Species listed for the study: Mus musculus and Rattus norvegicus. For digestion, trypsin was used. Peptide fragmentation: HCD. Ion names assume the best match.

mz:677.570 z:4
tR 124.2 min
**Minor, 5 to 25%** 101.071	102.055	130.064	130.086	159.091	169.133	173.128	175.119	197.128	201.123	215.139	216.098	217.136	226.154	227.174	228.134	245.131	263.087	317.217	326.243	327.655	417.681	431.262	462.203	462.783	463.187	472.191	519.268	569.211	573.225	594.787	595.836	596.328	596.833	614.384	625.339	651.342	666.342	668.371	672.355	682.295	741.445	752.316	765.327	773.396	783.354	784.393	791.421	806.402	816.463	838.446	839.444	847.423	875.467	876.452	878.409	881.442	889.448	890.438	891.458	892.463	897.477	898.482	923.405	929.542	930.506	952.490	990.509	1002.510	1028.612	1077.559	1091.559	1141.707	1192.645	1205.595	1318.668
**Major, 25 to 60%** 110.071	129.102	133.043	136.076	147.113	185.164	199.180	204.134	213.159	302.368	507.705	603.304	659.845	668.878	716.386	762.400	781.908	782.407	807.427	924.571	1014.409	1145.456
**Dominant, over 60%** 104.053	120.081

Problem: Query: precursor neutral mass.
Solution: Neutral mass = 4 × (m/z − 1.00728) = 2706.251 Da.

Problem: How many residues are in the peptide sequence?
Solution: Peptide length = 24 residues.

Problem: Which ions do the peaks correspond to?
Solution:
147.113,y1 +K
204.134,y2 +G
317.217,y3 +I
431.262,y4 +N
625.339,y6 +GH
762.400,y7 +H
990.509,y9 +DL
1091.559,y10 +T
1205.595,y11 +N
603.304,y11^2
1318.668,y12 +L
659.845,y12^2
716.386,y13^2 +L
781.908,y14^2 +M
847.423,y15^2 +M
569.211,b5
682.295,b6 +L
783.354,b7 +T
472.191,b8^2 +C(+57.02)
1014.409,b9 +A
507.705,b9^2
1145.456,b10 +M
573.225,b10^2
129.102,y1-H2O
130.086,y1-NH3
594.787,y11-NH3^2
651.342,y12-NH3^2
773.396,y14-NH3^2
765.327,b7-H2O
463.187,b8-H2O^2
104.053,M immonium
110.071,H immonium
133.043,C(cam) immonium
782.407,y14^2+i

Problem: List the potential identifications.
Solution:
1. DGVHC(+57.02)LTC(+57.02)AMMLLNTDLHGHNIGK | 99%

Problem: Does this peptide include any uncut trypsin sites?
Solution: No missed sites.